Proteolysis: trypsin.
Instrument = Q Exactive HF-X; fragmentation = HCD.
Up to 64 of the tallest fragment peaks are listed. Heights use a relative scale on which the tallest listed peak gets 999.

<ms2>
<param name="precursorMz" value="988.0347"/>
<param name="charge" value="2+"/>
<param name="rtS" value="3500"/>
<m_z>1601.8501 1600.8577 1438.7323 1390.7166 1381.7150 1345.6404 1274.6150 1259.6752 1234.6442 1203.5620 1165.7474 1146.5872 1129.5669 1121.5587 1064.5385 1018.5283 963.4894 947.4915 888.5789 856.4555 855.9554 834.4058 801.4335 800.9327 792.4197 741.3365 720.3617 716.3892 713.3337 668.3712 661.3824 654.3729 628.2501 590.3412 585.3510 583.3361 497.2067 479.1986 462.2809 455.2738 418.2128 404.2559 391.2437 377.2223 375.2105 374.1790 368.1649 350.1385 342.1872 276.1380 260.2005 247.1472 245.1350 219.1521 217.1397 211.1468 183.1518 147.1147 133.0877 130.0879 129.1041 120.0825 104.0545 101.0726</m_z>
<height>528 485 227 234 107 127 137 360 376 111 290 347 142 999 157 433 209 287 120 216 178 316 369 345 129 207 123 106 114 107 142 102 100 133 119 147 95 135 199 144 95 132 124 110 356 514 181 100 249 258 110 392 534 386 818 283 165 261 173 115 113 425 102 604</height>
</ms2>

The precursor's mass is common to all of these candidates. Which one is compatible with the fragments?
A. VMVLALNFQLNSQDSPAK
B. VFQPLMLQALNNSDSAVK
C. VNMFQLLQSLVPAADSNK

The answer is VFQPLMLQALNNSDSAVK, option B. b and y ions matched to peaks: 1 for A, 14 for B and 2 for C.

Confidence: near certain
Annotation:
147.1147  y1
404.2559  y4
720.3617  y7
834.4058  y8
947.4915  y9
1018.5283  y10
1146.5872  y11
1259.6752  y12
1390.7166  y13
1600.8577  y15
800.9327  y15(2+)
247.1472  b2
375.2105  b3
585.3510  b5
716.3892  b6
129.1041  y1-H2O
130.0879  y1-NH3
1129.5669  y11-NH3
792.4197  y15-NH3(2+)
855.9554  y16-H2O(2+)
856.4555  y16-NH3(2+)
219.1521  a2
342.1872  int PLM
455.2738  int PLML
583.3361  int PLMLQ
654.3729  int PLMLQA
101.0726  Imm-Q
104.0545  Imm-M
120.0825  Imm-F
801.4335  y15(2+) M+1
1601.8501  y15 M+1
Looks chimeric with: MIEYGFIGTGNMAQAMIK (2+), giving b2 245.1350, y2 260.2005, b3 374.1790, y3 391.2437, y4 462.2809, y5 590.3412, y6 661.3824, b6 741.3365, y9 963.4894, y10 1064.5385, y11 1121.5587, y12 1234.6442, y13 1381.7150, y14 1438.7323